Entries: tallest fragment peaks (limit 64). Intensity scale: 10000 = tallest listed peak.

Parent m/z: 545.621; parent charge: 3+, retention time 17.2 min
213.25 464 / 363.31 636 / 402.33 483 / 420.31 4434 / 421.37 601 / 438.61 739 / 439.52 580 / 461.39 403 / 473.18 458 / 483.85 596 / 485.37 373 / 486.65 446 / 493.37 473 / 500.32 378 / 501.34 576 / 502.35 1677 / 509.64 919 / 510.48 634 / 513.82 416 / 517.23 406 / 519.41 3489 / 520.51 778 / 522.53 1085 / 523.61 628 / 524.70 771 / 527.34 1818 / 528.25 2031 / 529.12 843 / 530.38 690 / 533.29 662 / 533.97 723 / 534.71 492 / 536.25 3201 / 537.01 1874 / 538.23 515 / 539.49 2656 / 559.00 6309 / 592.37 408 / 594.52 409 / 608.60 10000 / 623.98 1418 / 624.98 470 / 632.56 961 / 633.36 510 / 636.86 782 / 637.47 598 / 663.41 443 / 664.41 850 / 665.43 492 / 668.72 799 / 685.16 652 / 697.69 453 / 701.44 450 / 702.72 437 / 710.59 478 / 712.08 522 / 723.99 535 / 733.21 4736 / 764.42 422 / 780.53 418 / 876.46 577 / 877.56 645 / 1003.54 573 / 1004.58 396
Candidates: {"AVAEGKGDQFLVGTSR": 0.90}
Molecular formula: C70H115N21O24
Monoisotopic mass: 1633.8424 Da
Bond coverage: 6 of 15
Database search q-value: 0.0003
Protein: Echinoderm microtubule-associated protein-like 4 (EML4, A0A9L0RAN3)
Protein positions: 589-604
Species: Equus caballus
Observed mass: 1633.841 Da
Order taken from the database: A1-V2, E4-F10, T14-R16
Interpreted peaks: b12^2 at 608.60, b11^2 at 559.00, y14^2 at 733.21, y4 at 420.31, y5 at 519.41, b6-17 at 539.49, b10^2 or y5-17 at 502.35, y12-18^2 at 623.98, y6 at 632.56, y5 13C at 520.51, y3 at 363.31, y4 13C at 421.37, y5-18 at 501.34, b10 at 1003.54, y6 13C at 633.36, y4-18 at 402.33, y13^2 at 697.69, b10 13C at 1004.58

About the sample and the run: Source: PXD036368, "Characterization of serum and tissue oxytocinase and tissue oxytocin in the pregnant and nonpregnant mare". Sample origin: Equus caballus. Digested with trypsin. The instrument was Orbitrap Fusion. Fragment masses are of low resolution, good to about 0.5 m/z.